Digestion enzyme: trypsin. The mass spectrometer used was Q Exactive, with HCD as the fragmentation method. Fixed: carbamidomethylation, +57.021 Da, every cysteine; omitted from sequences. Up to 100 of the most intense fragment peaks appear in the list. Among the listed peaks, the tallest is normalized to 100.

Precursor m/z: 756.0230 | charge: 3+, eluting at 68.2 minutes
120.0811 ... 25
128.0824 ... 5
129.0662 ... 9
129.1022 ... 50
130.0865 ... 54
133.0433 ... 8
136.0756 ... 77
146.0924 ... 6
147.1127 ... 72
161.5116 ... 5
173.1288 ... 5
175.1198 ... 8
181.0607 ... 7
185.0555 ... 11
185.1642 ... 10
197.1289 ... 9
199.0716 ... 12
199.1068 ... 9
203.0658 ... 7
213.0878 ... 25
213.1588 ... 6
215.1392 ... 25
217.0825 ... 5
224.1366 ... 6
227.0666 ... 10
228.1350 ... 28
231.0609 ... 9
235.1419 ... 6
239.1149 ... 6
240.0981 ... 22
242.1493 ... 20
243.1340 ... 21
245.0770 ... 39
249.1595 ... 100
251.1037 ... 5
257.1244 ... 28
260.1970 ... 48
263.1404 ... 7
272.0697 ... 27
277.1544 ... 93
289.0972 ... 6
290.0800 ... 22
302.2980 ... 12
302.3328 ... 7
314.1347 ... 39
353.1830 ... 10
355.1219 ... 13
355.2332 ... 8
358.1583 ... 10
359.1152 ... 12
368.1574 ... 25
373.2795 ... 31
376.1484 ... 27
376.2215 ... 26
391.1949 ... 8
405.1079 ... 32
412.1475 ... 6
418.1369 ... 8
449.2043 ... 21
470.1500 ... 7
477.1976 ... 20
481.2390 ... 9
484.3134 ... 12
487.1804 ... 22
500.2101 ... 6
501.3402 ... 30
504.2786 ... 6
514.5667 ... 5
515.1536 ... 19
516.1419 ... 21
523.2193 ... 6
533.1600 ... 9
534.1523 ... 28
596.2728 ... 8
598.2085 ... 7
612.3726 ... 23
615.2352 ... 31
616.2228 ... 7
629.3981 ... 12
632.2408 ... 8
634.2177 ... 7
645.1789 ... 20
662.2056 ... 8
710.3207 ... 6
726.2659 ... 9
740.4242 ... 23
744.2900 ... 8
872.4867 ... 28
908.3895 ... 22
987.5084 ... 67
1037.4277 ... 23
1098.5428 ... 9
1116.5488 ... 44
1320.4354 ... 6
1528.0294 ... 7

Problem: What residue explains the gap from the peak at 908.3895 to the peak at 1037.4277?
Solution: Between the peaks lies a gap of 129.0382, matching glutamate (E), for which the residue mass is 129.0426.

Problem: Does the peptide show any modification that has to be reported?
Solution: Nope.

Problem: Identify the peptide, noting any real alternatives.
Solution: LYVQCEDELEDDQQQLLK
How sure: confident, 99%

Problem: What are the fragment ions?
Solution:
249.1595: a2
277.1544: b2
136.0756: imm. Y
147.1127: y1
987.5084: y8
130.0865: y1-NH3
129.1022: y1-H2O
260.1970: y2
1116.5488: y9
245.0770: int(ED)
405.1079: int(CED)
373.2795: y3
501.3402: y4
257.1244: int(QQ)
534.1523: int(CEDE)
872.4867: y7
228.1350: int(VQ)
272.0697: int(CE-H2O)
376.2215: b3
215.1392: int(EL-CO)
1037.4277: b8
612.3726: y5-NH3
740.4242: y6-NH3
908.3895: b7
487.1804: int(DDQQ)
290.0800: int(CE)
243.1340: int(EL)
242.1493: int(QL)
629.3981: y5
484.3134: y4-NH3
358.1583: int(DEL)
227.0666: int(ED-H2O)
231.0609: int(DD)
1098.5428: y9-H2O
418.1369: int(QCE)
355.2332: int(QLL)
391.1949: int(YVQ)
133.0433: imm. C(cam)
203.0658: int(DD-CO)
263.1404: int(YV)
235.1419: int(YV-CO)
289.0972: int(QC)
504.2786: b4
500.2101: int(DQQQ)
217.0825: int(ED-CO)

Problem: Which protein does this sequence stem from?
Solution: TRPM8 channel-associated factor 3 (Tcaf3, Q6QR59), residues 205 to 222.